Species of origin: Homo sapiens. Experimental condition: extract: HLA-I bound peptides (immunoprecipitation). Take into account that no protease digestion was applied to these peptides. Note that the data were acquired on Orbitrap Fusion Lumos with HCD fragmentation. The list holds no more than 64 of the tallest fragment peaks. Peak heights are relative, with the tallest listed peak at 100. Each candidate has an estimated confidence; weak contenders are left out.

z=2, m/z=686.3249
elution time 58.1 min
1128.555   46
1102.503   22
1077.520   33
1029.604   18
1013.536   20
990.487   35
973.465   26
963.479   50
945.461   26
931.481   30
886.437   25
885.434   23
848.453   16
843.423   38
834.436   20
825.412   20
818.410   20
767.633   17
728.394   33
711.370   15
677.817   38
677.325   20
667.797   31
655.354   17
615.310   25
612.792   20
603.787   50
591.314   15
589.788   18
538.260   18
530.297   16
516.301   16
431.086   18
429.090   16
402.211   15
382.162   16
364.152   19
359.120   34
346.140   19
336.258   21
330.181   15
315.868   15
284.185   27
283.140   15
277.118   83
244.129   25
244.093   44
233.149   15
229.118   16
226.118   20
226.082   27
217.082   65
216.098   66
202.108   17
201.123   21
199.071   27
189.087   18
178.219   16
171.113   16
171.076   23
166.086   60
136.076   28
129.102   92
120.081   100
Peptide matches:
1. NEDKKIDFSEF (0.99)
Modified residues: none | Elemental formula: C61H90N14O22 | Monoisotopic mass: 1370.6354 Da | Explained intensity: 59% | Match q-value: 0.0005 | Precursor neutral mass: 1370.635 Da | Residues the ladder does not order: N1-E2
Explained peaks: [(120.08, "immonium F"), (166.09, "y1"), (189.09, "int. SE-CO"), (199.07, "int. SE-H2O"), (201.12, "int. ID-CO"), (216.10, "a2"), (217.08, "int. SE"), (226.08, "b2-H2O"), (229.12, "int. ID"), (244.09, "b2"), (244.13, "int. DK"), (277.12, "y2-H2O"), (359.12, "b3"), (364.15, "y3-H2O"), (382.16, "y3"), (603.79, "b10 2+"), (615.31, "b5"), (677.33, "prec-H2O 2+"), (677.82, "prec-NH3 2+"), (711.37, "b6-NH3"), (728.39, "b6"), (825.41, "b7-H2O"), (843.42, "b7"), (885.43, "y7"), (886.44, "y7 isotope"), (973.47, "b8-NH3"), (990.49, "b8"), (1013.54, "y8"), (1077.52, "b9"), (1128.56, "y9")]